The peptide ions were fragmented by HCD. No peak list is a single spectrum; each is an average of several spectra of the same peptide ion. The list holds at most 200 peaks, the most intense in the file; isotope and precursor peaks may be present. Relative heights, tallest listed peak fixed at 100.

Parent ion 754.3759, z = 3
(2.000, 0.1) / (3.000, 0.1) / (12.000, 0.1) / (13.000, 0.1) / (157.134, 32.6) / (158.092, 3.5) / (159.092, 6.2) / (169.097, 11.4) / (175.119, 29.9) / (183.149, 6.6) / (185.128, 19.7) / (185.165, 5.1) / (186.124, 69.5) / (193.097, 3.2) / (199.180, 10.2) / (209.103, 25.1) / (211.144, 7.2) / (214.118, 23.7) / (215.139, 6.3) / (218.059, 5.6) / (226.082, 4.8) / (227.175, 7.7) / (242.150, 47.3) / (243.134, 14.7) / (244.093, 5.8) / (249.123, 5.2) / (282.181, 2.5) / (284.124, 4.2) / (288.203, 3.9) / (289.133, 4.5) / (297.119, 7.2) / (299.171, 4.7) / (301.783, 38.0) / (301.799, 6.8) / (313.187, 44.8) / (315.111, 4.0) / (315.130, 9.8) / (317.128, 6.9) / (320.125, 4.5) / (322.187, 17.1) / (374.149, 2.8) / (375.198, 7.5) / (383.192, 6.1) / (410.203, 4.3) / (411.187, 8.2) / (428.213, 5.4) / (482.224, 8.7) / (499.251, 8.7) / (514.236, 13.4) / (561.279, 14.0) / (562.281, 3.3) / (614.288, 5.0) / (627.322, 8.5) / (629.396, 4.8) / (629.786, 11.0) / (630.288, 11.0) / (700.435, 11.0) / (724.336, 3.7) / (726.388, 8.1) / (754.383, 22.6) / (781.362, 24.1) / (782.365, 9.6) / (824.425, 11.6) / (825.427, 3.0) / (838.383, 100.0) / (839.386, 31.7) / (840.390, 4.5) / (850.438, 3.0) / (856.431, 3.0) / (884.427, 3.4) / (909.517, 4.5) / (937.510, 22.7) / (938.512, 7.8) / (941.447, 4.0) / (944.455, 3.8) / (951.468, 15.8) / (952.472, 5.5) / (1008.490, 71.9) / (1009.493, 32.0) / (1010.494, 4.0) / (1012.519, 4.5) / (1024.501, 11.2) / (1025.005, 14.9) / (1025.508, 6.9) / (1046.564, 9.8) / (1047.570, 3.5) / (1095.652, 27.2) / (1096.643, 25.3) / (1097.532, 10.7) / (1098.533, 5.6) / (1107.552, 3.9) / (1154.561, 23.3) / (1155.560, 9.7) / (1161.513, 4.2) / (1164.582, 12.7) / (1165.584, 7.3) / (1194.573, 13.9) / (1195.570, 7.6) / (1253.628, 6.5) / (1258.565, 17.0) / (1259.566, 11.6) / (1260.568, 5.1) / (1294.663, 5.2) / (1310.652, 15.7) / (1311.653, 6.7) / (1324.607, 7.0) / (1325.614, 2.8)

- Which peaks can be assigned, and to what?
  y1 +R at 175.12 | y3 +AE at 375.20 | y4 +W at 561.28 | y5 +Y at 724.34 | y6 +G at 781.36 | y7 +G at 838.38 | y8 +L at 951.47 | y9 +G at 1008.49 | y10 +V at 1107.55 | y11 +G at 1164.58 | y12 +C(+57.02) at 1324.61 | y18++ at 1024.50 | b2 +NV at 214.12 | b5 +DER at 614.29 | b7 +PL at 824.43 | b8 +I at 937.51 | b9 +C(+57.02) at 1097.53 | b10 +G at 1154.56 | b11 +V at 1253.63 | b11++ at 627.32 | b12 +G at 1310.65 | y1-NH3 at 158.09 | a2 at 186.12 | a8 at 909.52 | precursor+++ at 754.38 | int PL-CO at 183.15 | int LI-CO at 199.18 | int PL at 211.14 | int C(+57.02)G at 218.06 | int LI at 227.18 | int C(+57.02)GV at 317.13 | int C(+57.02)GVG at 374.15 | immonium W at 159.09 | y4 iso1 at 562.28 | y6 iso1 at 782.37 | b7 iso1 at 825.43 | y7 iso1 at 839.39 | y7 iso2 at 840.39 | b8 iso1 at 938.51 | y8 iso1 at 952.47 | y9 iso1 at 1009.49 | y9 iso2 at 1010.49 | y18++ iso1 at 1025.01 | y18++ iso2 at 1025.51 | b9 iso1 at 1098.53 | b10 iso1 at 1155.56 | y11 iso1 at 1165.58 | b12 iso1 at 1311.65 | y12 iso1 at 1325.61

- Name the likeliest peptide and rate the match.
  1) NVDERPLIC(+57.02)GVGLGGYWAER (prob. 99%)